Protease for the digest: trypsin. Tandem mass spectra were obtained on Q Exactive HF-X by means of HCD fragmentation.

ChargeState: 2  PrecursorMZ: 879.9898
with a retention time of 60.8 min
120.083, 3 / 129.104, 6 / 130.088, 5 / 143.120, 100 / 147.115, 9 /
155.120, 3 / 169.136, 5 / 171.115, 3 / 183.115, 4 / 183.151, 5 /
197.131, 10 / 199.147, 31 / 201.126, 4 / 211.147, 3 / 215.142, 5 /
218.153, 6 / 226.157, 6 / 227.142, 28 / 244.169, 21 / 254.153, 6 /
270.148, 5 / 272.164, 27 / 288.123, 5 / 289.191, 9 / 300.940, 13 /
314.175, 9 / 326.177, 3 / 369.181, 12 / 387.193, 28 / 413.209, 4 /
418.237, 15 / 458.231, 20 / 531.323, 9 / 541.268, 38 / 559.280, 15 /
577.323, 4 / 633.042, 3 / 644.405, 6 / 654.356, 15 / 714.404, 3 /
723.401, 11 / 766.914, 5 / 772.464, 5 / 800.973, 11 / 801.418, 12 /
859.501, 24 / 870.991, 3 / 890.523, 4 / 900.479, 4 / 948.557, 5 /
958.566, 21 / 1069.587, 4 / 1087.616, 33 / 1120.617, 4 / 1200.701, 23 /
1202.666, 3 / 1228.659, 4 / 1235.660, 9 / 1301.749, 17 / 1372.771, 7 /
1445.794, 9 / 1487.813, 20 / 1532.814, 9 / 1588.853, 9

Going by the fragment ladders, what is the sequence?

Since the precursor at m/z 879.9898 has charge 2+, its neutral mass is 1757.965 Da.

y series | from C-terminus | start H2O + H+ (19.018):
y1 147.115: +128.097 = K
y2 218.153: +71.038 = A
y3 289.191: +71.038 = A
y4 418.237: +129.046 = E
y5 531.323: +113.086 = L/I
y6 644.405: +113.082 = L/I
y7 772.464: +128.059 = Q
y8 859.501: +87.037 = S
y9 958.566: +99.065 = V
y10 1087.616: +129.050 = E
y11 1200.701: +113.085 = L/I
y12 1301.749: +101.048 = T
y? 1487.813: +186.064 = a gap consistent with W, or A + D, or E + G
y? 1588.853: +101.040 = T
Gap from the last y ion to MH+: 170.12 = L/I with the terminal +57.02

The b-ion series, read from the N-terminus, with a start of 1.007 (one proton):
b1 171.115: +170.108 = L/I with the terminal +57.02
b2 272.164: +101.049 = T
b3 387.193: +115.029 = D
b4 458.231: +71.038 = A
b5 559.280: +101.049 = T
b7 801.418: +242.138 = a gap consistent with E + L/I, or K + N
b8 900.479: +99.061 = V
b? 1228.659: +328.180 = a stretch of undetermined residues

The peptide (cam)-ITDATLEVSQLIEAAK is the match, with a theoretical mass of 1757.941 Da. The mass differences alone cannot distinguish L from I.

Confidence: 85%
Peaks accounted for: y1-H2O+ (129.104); y1-NH3+ (130.088); a1+ (143.120); y1+ (147.115); b1+ (171.115); internal-TL-H2O (197.131); y2-NH3+ (201.126); internal-TL (215.142); y2+ (218.153); a2+ (244.169); b2-H2O+ (254.153); b2+ (272.164); internal-TDA (288.123); y3+ (289.191); internal-IEA (314.175); b3-H2O+ (369.181); b3+ (387.193); y4+ (418.237); b4+ (458.231); y5+ (531.323); b5-H2O+ (541.268); b5+ (559.280); y6+ (644.405); b6-H2O+ (654.356); y7+ (772.464); b7+ (801.418); y8+ (859.501); precursor-H2O++ (870.991); b8+ (900.479); y9+ (958.566); y10+ (1087.616); y11+ (1200.701); b11+ (1228.659); y12+ (1301.749); y14+ (1487.813); y15+ (1588.853)